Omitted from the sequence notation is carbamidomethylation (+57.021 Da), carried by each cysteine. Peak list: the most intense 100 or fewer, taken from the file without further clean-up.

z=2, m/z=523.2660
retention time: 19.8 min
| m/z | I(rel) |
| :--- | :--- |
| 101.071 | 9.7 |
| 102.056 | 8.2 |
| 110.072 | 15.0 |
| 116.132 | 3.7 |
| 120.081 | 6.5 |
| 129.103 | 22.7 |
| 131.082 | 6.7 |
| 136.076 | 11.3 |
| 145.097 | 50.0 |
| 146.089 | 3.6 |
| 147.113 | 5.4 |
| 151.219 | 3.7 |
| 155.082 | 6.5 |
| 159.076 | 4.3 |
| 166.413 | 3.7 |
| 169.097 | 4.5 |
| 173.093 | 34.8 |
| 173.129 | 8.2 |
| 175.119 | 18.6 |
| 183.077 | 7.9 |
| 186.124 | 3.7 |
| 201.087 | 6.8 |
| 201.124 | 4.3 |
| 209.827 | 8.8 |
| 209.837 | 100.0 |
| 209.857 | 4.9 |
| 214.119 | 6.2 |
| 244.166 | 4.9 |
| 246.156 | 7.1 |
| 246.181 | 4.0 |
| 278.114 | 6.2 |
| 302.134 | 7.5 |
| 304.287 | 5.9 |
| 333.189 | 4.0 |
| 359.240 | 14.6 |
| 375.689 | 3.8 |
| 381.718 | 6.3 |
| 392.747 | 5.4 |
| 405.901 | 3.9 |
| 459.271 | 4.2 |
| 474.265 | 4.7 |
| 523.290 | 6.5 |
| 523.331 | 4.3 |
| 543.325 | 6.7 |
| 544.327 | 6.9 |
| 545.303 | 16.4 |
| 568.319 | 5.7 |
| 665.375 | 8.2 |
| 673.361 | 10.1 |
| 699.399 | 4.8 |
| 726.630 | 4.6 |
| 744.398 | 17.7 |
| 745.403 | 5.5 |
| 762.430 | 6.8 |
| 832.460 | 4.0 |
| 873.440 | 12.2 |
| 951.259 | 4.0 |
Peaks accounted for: 175.119 y1, 246.156 y2, 359.240 y3, 474.265 y4, 545.303 y5, 673.361 y6, 744.398 y7, 873.440 y8, 173.093 b2, 302.134 b3, 155.082 b2-H2O, 145.097 a2, 101.071 imm(Q), 102.056 imm(E), 745.403 y7+i
Top hit: TAEAQADLAR
Estimated confidence: 0.99
Not ruled out: none found
Molecular formula: C42H72N14O17 | Precursor error: -2.4 ppm | Share of listed intensity explained: 39% | Bonds covered: 8 of 9 | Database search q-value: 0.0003

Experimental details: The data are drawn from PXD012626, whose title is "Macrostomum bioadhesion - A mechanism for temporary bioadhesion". Species of origin: Macrostomum lignano. Conditions of this sample: strain: DV1. Proteolysis: trypsin. Fragmentation was carried out by HCD, with Q Exactive as the instrument.